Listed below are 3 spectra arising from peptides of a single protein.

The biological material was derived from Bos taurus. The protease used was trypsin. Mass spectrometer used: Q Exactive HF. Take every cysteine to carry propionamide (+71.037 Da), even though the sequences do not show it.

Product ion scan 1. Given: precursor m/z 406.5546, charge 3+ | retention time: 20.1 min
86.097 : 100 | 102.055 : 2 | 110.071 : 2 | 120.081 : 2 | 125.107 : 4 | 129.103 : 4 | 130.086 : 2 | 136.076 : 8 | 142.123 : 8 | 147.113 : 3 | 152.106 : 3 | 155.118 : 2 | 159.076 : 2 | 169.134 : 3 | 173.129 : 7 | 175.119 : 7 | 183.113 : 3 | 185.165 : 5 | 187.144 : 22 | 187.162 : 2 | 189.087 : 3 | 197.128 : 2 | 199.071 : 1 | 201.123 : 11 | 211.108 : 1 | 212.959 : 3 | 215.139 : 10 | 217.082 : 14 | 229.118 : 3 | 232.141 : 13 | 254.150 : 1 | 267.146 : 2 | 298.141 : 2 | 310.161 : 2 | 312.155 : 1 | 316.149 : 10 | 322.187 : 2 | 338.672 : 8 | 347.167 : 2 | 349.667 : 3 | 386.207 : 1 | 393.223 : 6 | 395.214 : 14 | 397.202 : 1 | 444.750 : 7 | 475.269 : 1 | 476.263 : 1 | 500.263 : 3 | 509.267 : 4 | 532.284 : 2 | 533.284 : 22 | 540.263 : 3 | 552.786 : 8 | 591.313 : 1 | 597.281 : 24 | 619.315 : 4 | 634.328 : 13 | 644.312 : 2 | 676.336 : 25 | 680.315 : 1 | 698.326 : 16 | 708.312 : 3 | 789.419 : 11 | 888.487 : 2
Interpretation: LSEVIGSGKDGR
Confidence: confident, 99%
Ion assignments:
175.12  y(1)
232.14  y(2)
347.17  y(3)
532.28  y(5)
619.32  y(6)
310.16  y(6) 2+
676.34  y(7)
338.67  y(7) 2+
789.42  y(8)
395.21  y(8) 2+
888.49  y(9)
444.75  y(9) 2+
509.27  y(10) 2+
552.79  y(11) 2+
201.12  b(2)
386.21  y(8)-H2O 2+
500.26  y(10)-H2O 2+
183.11  b(2)-H2O
312.16  b(3)-H2O
173.13  a(2)
189.09  internal SE-CO
199.07  internal SE-H2O
211.11  internal EV-H2O
217.08  internal SE
229.12  internal EV
298.14  internal SEV-H2O
316.15  internal SEV
86.10  imm. L/I
102.06  imm. E

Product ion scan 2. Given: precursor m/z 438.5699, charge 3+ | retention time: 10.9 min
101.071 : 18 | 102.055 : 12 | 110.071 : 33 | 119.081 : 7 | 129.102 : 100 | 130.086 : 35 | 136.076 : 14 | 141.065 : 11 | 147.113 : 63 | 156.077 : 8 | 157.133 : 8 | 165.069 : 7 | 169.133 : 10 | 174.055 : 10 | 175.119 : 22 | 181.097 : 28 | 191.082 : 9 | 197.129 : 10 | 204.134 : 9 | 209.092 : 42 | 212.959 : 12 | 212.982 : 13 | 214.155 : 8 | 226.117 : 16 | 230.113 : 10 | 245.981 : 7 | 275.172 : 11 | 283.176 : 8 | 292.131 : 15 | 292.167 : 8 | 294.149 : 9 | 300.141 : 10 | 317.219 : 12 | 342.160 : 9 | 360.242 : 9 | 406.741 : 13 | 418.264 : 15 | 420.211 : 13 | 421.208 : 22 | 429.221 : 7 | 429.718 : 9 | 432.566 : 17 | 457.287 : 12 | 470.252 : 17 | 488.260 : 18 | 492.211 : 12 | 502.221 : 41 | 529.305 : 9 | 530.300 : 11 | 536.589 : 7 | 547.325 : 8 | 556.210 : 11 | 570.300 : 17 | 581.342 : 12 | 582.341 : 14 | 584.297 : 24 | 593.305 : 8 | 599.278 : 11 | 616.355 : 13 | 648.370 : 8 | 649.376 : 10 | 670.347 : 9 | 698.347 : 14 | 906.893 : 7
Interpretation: DRTEPVKGFHK
Confidence: confident, 99%
Ion assignments:
147.11  y(1)
488.26  y(4)
616.36  y(5)
406.74  y(7) 2+
502.22  b(4)
599.28  b(5)
300.14  b(5) 2+
698.35  b(6)
584.30  b(10) 2+
129.10  y(1)-H2O
130.09  y(1)-NH3
470.25  y(4)-H2O
670.35  a(6)
432.57  precursor-H2O 3+
102.06  imm. E
110.07  imm. H

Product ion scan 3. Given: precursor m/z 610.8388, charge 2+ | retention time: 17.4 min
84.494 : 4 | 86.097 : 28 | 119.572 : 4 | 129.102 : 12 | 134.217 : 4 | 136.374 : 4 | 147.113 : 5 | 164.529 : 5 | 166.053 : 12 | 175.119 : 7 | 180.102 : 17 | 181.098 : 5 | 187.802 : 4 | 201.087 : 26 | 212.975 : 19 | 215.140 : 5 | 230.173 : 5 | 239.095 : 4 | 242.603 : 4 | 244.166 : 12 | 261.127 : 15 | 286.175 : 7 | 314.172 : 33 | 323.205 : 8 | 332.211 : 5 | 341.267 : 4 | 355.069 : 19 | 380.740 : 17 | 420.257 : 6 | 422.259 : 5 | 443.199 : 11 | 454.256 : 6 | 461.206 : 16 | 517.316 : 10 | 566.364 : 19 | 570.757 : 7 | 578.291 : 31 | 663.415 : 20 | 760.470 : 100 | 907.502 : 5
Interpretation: AEIM[Oxidation]PPPPKPK
Confidence: confident, 99%
Ion assignments:
147.11  y(1)
244.17  y(2)
566.36  y(5)
663.42  y(6)
332.21  y(6) 2+
760.47  y(7)
380.74  y(7) 2+
907.50  y(8)
454.26  y(8) 2+
201.09  b(2)
314.17  b(3)
461.21  b(4)
129.10  y(1)-H2O
422.26  y(8)-CH4SO 2+
443.20  b(4)-H2O
286.18  a(3)
261.13  internal IM[Oxidation]
323.21  internal PPK
420.26  internal PPPK
517.32  internal PPPPK
86.10  imm. L/I

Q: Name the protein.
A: Lipoamide acyltransferase component of branched-chain alpha-keto acid dehydrogenase complex, mitochondrial (DBT, P11181).

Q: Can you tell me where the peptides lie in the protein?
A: LSEVIGSGKDGR (188-199), AEIMPPPPKPK (223-233), DRTEPVKGFHK (251-261).

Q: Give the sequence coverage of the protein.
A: The sequence coverage is 34 of 482 residues, equal to 7%.